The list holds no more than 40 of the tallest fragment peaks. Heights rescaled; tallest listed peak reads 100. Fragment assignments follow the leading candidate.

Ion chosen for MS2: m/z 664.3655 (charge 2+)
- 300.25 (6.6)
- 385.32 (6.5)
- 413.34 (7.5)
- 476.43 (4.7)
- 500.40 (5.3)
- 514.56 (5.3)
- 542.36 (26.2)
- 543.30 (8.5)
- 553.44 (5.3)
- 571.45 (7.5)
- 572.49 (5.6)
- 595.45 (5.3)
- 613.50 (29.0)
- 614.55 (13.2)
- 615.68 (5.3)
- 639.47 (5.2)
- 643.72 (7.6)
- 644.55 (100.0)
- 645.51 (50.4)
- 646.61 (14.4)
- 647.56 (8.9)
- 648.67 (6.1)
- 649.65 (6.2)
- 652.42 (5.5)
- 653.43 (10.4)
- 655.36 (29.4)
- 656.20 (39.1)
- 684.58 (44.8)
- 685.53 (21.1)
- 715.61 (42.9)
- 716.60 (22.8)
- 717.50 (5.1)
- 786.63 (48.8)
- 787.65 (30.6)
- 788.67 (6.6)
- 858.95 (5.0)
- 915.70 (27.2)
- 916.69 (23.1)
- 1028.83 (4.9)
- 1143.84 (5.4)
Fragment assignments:
* 300.25 = b3
* 385.32 = a4
* 413.34 = b4
* 476.43 = y4
* 514.56 = a5
* 542.36 = b5
* 543.30 = b5 M+1
* 595.45 = b6-H2O
* 613.50 = b6
* 614.55 = b6 M+1
* 644.55 = y6
* 645.51 = y6 M+1
* 655.36 = prec-H2O 2+
* 684.58 = b7
* 685.53 = b7 M+1
* 715.61 = y7
* 716.60 = y7 M+1
* 786.63 = y8
* 787.65 = y8 M+1
* 915.70 = y9
* 1028.83 = y10
* 1143.84 = y11
Leading candidate: LADLEAAPASLTR (secure)
PTMs: none
Molecular formula: C57H98N16O20
Bond coverage: 7 of 12
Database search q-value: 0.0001
Measured neutral mass: 1326.716 Da
Stretches of unproven order: L1-A2, P8-A9, S10-R13

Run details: This sample is of Selaginella moellendorffii origin. Protease for the digest: trypsin. Which instrument? Orbitrap Fusion Lumos. MS2 resolution: low (0.5 m/z tolerance).